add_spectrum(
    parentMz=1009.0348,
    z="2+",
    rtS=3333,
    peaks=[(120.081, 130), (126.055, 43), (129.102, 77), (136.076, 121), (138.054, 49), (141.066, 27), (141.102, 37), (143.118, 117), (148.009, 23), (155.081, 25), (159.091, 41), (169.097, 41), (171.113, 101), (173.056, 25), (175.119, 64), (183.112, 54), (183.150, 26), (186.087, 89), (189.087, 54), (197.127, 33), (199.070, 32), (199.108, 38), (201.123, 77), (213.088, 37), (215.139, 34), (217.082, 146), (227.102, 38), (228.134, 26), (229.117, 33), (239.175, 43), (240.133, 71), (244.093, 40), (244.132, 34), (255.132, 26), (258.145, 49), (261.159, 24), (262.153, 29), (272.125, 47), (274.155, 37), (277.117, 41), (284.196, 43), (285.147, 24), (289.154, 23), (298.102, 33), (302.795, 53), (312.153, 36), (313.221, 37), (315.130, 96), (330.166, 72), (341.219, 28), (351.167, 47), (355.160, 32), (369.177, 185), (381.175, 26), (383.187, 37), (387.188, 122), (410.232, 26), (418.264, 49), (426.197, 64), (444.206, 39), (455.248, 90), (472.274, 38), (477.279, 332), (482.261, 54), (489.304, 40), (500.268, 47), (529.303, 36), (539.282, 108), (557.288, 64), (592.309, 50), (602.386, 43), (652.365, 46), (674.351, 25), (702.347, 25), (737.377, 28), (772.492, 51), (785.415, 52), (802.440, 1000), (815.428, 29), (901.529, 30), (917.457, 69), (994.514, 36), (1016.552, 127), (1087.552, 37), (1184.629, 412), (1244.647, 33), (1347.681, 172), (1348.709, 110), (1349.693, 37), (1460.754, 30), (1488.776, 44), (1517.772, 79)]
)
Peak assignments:
175.119	y1 +R
262.153	y2 +S
477.279	y4 +SK
592.309	y5 +D
802.440	y7 +PL
917.457	y8 +D
1016.552	y9 +V
1087.552	y10 +A
1184.629	y11 +P
1347.681	y12 +Y
674.351	y12²⁺
1460.754	y13 +I
1517.772	y14 +G
171.113	b2 +GI
258.145	b3 +S
387.188	b4 +E
500.268	b5 +L
557.288	b6 +G
785.415	y7-NH3
240.133	b3-H2O
369.177	b4-H2O
482.261	b5-H2O
539.282	b6-H2O
652.365	b7-H2O
815.428	b8-H2O
143.118	a2
472.274	a5
141.102	internal PA-CO
169.097	internal PA
183.112	internal IS-H2O
189.087	internal SE-CO
199.070	internal SE-H2O
201.123	internal IS
213.088	internal DP
217.082	internal SE
229.117	internal LD
284.196	internal LGI
312.153	internal VDP
330.166	internal ISE
136.076	imm. Y
Match: GISELGIYPAVDPLDSKSR
Confidence: 0.99
Alternatives: none
PTMs: none; Explained intensity: 66%; Bond coverage: 15 of 18; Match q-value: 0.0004; Observed mass: 2016.055 Da

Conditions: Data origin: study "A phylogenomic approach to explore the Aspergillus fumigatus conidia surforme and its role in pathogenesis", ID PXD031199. Sample conditions: material: conidial surface peptides (trypsin shaving); medium: potato dextrose agar. The digest was prepared with trypsin. Instrument: Q Exactive HF.